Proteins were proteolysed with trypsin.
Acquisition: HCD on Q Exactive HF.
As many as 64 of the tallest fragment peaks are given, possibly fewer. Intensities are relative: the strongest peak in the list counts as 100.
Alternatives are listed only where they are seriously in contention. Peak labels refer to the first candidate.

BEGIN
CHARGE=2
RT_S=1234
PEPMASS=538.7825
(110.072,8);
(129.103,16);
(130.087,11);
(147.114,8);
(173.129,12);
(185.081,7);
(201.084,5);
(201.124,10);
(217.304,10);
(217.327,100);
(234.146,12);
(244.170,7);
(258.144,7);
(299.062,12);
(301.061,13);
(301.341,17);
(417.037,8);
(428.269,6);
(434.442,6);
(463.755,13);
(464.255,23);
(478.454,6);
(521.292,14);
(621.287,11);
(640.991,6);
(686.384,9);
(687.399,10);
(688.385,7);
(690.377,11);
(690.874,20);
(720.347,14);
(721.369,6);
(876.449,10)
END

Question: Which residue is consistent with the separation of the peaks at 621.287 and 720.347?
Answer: Difference 99.060, in line with valine (V) (residue mass 99.068).

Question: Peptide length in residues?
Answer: Number of residues: 11.

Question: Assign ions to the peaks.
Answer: y1 +K (147.114), y6 (621.287), y7 +V (720.347), y9 +GV (876.449), b2 +VT (201.124), b3 +G (258.144), y1-H2O (129.103), y1-NH3 (130.087), a2 (173.129)

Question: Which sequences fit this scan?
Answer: VTGVVSDSQGK, 99%

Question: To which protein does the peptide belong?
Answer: Oxysterol-binding protein 2 (Osbp2, Q5QNQ6), residues 728 to 738.

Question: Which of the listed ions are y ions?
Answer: y1, y6, y7 and y9.

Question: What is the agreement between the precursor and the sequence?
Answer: The calculated m/z comes out at 538.7828, for an error of -0.5 ppm.

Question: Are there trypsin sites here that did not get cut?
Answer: None.